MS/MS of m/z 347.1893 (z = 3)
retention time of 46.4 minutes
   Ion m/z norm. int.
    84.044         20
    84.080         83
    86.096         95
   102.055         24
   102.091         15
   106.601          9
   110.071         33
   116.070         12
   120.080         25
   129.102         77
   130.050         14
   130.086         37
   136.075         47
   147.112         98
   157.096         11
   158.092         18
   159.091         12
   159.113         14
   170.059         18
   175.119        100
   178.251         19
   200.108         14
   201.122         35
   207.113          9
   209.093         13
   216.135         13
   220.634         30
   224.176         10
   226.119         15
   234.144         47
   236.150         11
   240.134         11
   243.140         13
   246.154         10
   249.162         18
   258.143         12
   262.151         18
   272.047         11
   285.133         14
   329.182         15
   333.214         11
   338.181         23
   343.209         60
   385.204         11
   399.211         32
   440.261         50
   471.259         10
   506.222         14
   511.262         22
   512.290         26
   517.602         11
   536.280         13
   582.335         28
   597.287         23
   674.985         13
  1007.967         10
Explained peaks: 175.119 y1, 246.154 y2, 343.209 y3, 440.261 y4, 220.634 y4++, 399.211 y7++, 471.259 b4, 158.092 y1-NH3, 226.119 b2-NH3, 84.044 immonium E-H2O, 84.080 immonium K-NH3, 86.096 immonium L/I, 102.055 immonium E
Rank 1: NKDLEPPAR (confidence 0.98)
Elemental formula: C44H74N14O15 | Calculated monoisotopic mass: 1038.5458 Da | Precursor mass error: +0.3 ppm | Share of listed intensity explained: 37%

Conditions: Sample conditions: organism: Saccharomyces cerevisiae. The enzyme used for digestion was trypsin. Fragmentation method: HCD.